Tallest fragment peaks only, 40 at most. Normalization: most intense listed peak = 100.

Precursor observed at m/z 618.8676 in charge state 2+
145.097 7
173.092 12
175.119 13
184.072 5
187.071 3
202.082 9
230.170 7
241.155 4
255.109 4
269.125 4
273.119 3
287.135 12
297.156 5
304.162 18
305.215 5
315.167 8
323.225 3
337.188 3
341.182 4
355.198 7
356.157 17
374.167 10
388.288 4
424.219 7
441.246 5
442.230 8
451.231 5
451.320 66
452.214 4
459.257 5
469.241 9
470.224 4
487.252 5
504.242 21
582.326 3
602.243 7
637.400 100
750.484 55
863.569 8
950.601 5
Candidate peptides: {"TANSLLWK[+304.2071]": 0.99}
Modified residues: a TMTpro tag on K8
Elemental formula: C51[13C]7H94N12[15N]2O15
Mass error: +0.6 ppm
Cleavages seen: 6 of 7
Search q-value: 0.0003
Protein match: Carboxylesterase 1D (Ces1d, Q8VCT4)
Protein positions: 375-382
Taxon: Mus musculus
Neutral mass: 1235.721 Da
Peak assignments:
145.097 7 a2
173.092 12 b2
175.119 13 ?
184.072 5 internal NS-H2O
187.071 3 ?
202.082 9 internal NS
230.170 7 ?
241.155 4 ?
255.109 4 internal ANS-H2O
269.125 4 b3-H2O
273.119 3 internal ANS
287.135 12 b3
297.156 5 internal NSL-H2O
304.162 18 ?
305.215 5 intact tag
315.167 8 internal NSL
323.225 3 ?
337.188 3 ?
341.182 4 ?
355.198 7 ?
356.157 17 b4-H2O
374.167 10 b4
388.288 4 ?
424.219 7 ?
441.246 5 ?
442.230 8 ?
451.231 5 ?
451.320 66 y1
452.214 4 ?
459.257 5 a5
469.241 9 b5-H2O
470.224 4 b5-NH3
487.252 5 b5
504.242 21 ?
582.326 3 b6-H2O
602.243 7 ?
637.400 100 y2
750.484 55 y3
863.569 8 y4
950.601 5 y5

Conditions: The sample was prepared from Mus musculus. Conditions of this sample: material: heart. Enzyme: trypsin. Which instrument and fragmentation? Orbitrap Fusion Lumos and HCD.